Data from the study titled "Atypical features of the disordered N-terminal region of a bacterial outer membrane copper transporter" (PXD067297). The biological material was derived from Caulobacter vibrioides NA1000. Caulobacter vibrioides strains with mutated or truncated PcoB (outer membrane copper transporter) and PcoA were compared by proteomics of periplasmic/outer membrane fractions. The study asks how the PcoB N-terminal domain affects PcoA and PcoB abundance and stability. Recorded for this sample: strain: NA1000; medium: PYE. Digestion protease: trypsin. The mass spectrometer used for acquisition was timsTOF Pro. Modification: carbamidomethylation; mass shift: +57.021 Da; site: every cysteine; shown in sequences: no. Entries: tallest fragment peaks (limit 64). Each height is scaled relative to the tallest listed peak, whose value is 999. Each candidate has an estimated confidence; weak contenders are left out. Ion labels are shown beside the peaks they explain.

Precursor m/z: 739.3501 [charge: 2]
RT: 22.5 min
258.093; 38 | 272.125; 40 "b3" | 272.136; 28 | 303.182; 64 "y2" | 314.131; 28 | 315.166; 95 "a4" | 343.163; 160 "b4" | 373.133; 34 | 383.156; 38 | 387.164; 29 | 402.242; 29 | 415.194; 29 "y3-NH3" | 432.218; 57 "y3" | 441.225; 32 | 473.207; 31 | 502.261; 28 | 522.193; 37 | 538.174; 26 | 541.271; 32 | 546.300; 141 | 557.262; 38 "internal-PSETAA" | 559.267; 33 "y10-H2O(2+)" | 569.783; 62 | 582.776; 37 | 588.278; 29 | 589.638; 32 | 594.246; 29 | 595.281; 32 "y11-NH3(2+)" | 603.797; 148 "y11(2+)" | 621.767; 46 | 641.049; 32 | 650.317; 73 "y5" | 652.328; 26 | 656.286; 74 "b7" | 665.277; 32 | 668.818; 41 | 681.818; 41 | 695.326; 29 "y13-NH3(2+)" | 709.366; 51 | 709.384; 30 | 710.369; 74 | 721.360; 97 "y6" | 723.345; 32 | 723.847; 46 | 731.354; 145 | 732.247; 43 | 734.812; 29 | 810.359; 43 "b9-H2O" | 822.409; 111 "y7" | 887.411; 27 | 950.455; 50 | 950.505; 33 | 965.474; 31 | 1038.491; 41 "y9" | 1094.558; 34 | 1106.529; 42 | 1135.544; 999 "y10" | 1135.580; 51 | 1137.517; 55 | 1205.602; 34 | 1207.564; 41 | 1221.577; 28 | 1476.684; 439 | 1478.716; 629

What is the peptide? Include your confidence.
AAEAPSETAAFEQR, very strong